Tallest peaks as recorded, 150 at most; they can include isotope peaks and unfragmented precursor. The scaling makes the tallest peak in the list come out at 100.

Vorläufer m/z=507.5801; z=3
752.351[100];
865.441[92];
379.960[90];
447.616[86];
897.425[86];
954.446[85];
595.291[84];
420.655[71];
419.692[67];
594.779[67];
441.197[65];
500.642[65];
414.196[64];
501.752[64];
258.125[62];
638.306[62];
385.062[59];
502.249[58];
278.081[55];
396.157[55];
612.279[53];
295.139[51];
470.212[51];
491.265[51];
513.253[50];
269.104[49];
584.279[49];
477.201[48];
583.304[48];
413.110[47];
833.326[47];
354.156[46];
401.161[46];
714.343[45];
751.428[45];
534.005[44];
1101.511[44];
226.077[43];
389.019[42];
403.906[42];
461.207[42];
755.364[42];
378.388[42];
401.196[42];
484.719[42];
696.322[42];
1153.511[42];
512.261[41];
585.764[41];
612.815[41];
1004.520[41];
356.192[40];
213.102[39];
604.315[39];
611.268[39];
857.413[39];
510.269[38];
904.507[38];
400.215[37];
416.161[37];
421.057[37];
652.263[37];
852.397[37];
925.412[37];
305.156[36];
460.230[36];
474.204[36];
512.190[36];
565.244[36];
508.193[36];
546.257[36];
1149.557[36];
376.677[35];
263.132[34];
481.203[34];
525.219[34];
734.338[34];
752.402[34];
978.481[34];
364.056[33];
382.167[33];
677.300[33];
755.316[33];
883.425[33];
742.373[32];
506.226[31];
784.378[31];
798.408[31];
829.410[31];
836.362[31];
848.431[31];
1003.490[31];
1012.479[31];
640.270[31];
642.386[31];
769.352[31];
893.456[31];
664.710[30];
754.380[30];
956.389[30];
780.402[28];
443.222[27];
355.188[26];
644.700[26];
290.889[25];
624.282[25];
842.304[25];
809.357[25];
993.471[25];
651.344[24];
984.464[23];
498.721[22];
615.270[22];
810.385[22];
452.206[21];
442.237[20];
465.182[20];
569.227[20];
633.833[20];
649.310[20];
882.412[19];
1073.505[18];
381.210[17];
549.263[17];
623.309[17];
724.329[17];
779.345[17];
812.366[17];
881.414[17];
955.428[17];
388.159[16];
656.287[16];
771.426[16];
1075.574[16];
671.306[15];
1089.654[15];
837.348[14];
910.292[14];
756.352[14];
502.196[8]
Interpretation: WANFHLENAGFSK (prob. 90%)
Modifications: none; Chemical formula: C71H97N19O19; Theoretical neutral mass: 1519.7208 Da; Matched intensity: 14%; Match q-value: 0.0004; Observed mass: 1519.718 Da; Order not shown by the fragments: W1-A2, A9-G10, F11-K13
Fragment matches: 752.351 is y7, 865.441 is y8, 441.197 is b7-NH3²⁺, 501.752 is y9²⁺, 258.125 is b2, 491.265 is y5-H2O, 354.156 is b3-H2O, 1149.557 is y10, 376.677 is y7²⁺, 734.338 is y7-H2O, 848.431 is y8-NH3, 1012.479 is b8, 984.464 is a8, 381.210 is y3, 623.309 is y6, 656.287 is b5

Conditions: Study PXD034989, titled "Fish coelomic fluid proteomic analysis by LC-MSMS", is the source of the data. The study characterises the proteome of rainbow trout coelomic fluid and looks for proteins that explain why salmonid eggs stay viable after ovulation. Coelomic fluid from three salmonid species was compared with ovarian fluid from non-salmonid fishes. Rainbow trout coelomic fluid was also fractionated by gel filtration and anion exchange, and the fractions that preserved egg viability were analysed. Digestion protease: trypsin. Which instrument? timsTOF Pro.